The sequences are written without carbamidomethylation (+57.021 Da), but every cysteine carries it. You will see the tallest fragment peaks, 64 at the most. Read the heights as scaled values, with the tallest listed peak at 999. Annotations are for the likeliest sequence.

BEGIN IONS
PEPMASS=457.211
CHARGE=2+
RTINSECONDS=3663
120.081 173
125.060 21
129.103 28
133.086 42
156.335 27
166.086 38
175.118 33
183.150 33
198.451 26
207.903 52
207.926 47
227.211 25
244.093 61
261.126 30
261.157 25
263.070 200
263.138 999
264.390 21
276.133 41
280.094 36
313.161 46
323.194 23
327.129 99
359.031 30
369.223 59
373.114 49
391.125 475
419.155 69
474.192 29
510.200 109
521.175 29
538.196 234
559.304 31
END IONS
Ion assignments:
* 120.081 = Imm-F
* 166.086 = y1
* 244.093 = internal DQ
* 263.070 = b2
* 263.138 = y2
* 276.133 = internal QF
* 327.129 = b3-CH4SO
* 373.114 = b3-H2O
* 391.125 = b3
* 510.200 = a4
* 538.196 = b4
Peptide matches:
1) M(ox)DQFLPF	0.98
Modifications: oxidation on M1
Chemical formula: C43H60N8O12S
Monoisotopic mass: 912.4051 Da
Explained intensity: 76%
Bonds covered: 5 of 6
Observed mass: 912.407 Da
Cleavage: one end was not made by the enzyme
Order not shown by the fragments: M1-D2

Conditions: enzyme=trypsin. Instrument: Q Exactive, HCD.